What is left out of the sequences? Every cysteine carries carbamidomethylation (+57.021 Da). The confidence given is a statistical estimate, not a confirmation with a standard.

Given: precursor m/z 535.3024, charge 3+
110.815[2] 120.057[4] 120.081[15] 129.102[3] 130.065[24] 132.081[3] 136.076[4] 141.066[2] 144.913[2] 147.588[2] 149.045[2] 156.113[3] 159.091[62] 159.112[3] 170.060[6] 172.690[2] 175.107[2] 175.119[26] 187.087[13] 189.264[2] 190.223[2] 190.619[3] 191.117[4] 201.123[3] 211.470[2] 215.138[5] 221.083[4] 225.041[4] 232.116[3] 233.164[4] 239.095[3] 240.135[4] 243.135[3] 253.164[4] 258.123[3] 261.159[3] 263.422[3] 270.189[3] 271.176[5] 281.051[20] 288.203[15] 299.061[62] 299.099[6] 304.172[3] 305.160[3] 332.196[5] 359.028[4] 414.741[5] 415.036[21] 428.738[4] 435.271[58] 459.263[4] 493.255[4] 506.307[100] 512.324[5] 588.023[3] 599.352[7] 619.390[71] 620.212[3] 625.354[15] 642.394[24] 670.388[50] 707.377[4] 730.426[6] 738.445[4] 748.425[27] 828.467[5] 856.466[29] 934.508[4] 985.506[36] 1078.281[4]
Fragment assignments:
ion	m/z
y1 +R	175.119
y2 +I	288.203
y3 +F	435.271
y4 +A	506.307
y5 +I	619.390
y6 +E	748.425
y7 +W	934.508
b2 +LR	270.189
b4 +LE	512.324
b5 +S	599.352
b6 +A	670.388
b7 +W	856.466
b7^2	428.738
b8 +E	985.506
b8^2	493.255
y2-NH3	271.176
y6-H2O	730.426
b2-NH3	253.164
a6	642.394
a7	828.467
LE-CO internal	215.138
FI-CO internal	233.164
LE internal	243.135
AW internal	258.123
FI internal	261.159
IAF internal	332.196
immonium F	120.081
immonium W	159.091
Top hit: LRLESAWEIAFIR
Assignment confidence: very high, 99%
Modified residues: none
Molecular formula: C75H118N20O19
Calculated monoisotopic mass: 1602.8882 Da
Precursor mass error: -1.8 ppm
Matched intensity: 68%
Bond coverage: 10 of 12
Neutral mass: 1602.885 Da
Order taken from the database: L1-R2, L3-E4

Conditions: The sample is from Homo sapiens. Protease used: trypsin. The technique used to fragment the peptides was HCD.